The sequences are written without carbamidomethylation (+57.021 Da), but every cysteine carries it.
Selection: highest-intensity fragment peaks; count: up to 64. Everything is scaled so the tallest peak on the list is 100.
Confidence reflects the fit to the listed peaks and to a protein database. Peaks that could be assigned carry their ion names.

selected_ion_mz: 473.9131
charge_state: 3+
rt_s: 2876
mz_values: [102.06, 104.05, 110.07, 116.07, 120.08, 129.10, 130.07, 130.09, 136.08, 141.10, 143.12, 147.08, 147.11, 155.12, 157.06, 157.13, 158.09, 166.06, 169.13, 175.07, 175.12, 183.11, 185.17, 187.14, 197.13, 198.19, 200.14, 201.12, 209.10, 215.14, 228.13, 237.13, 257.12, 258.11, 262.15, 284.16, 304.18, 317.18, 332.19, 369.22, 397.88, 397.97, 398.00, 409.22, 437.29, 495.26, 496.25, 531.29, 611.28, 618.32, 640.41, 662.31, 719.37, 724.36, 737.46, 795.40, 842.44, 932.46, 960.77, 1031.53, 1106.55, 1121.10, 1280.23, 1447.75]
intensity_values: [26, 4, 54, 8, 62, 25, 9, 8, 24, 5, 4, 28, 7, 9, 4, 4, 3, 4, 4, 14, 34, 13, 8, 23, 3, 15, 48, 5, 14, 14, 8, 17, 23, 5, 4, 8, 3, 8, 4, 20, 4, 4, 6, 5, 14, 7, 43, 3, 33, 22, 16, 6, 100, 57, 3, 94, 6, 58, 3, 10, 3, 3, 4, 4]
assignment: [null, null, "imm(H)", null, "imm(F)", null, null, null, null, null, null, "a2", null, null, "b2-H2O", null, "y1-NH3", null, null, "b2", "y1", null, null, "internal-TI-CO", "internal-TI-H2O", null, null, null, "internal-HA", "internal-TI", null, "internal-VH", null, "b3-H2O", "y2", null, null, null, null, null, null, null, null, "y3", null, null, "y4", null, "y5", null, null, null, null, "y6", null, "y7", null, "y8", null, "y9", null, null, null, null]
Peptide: SSTIVHALDSFSR
Estimated confidence: 0.99
PTMs: none
Calculated monoisotopic mass: 1418.7154 Da
Mass error: +1.5 ppm
Intensity explained: 53%
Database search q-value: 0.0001
Residues the ladder does not order: T3-I4

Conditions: Sample organism: Schistosoma mansoni. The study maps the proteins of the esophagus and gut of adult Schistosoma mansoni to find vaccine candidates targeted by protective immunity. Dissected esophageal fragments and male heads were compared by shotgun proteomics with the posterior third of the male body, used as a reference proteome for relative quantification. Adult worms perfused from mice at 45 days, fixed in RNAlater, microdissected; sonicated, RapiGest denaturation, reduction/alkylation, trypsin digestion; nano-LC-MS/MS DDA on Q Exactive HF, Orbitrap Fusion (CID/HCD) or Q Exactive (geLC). Sample conditions: material: esophageal fragment; time: adult, 45 days after mouse infection. Digestion of the proteins employed trypsin.